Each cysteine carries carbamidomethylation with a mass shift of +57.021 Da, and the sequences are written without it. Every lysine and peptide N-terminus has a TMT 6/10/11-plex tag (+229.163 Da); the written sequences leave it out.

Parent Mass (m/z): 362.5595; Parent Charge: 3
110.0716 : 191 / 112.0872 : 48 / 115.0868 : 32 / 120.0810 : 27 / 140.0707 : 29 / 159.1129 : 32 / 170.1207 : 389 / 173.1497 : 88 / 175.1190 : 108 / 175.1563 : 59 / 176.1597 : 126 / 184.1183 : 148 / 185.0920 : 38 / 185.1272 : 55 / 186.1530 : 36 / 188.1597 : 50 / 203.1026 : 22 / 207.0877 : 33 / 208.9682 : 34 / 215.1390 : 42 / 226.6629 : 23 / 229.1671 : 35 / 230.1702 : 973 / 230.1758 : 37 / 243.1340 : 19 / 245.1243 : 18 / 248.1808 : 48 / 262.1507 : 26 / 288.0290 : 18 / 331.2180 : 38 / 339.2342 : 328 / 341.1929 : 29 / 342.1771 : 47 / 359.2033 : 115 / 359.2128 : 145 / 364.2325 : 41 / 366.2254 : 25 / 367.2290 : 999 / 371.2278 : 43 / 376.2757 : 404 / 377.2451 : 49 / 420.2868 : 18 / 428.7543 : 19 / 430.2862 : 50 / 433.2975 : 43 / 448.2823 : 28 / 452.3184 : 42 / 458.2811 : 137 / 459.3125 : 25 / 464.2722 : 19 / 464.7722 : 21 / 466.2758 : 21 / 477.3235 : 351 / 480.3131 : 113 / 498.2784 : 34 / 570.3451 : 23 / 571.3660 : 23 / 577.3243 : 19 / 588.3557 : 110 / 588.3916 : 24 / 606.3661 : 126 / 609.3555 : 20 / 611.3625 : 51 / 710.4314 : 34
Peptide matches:
- EVLRPSR | highly likely, 90%
PTMs: only the fixed ones | Chemical formula: C44[13C]4H85N14[15N]O13 | Monoisotopic mass: 1084.6556 Da | Matched intensity: 29% | Cleavages seen: 6 of 6 | Measured neutral mass: 1084.657 Da
Assigned peaks:
m/z 230.1702: cleaved tag
m/z 359.2128: b1
m/z 458.2811: b2
m/z 359.2033: y3
m/z 175.1190: y1
m/z 611.3625: y5-NH3
m/z 430.2862: a2
m/z 112.0872: imm R-NH3
m/z 342.1771: y3-NH3
m/z 364.2325: b4++
m/z 331.2180: a1
m/z 498.2784: y4-NH3
m/z 341.1929: y3-H2O
m/z 262.1507: y2
m/z 571.3660: b3
m/z 245.1243: y2-NH3

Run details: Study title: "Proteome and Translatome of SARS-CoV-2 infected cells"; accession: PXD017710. The sample analysed here came from Homo sapiens. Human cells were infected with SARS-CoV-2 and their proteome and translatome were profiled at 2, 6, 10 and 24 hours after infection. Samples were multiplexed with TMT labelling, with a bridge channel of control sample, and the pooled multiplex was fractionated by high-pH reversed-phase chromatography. Sample details: run type: fraction series; material: cells; fraction: 4. Digestion: trypsin. MS/MS on Q Exactive HF, fragmentation by HCD.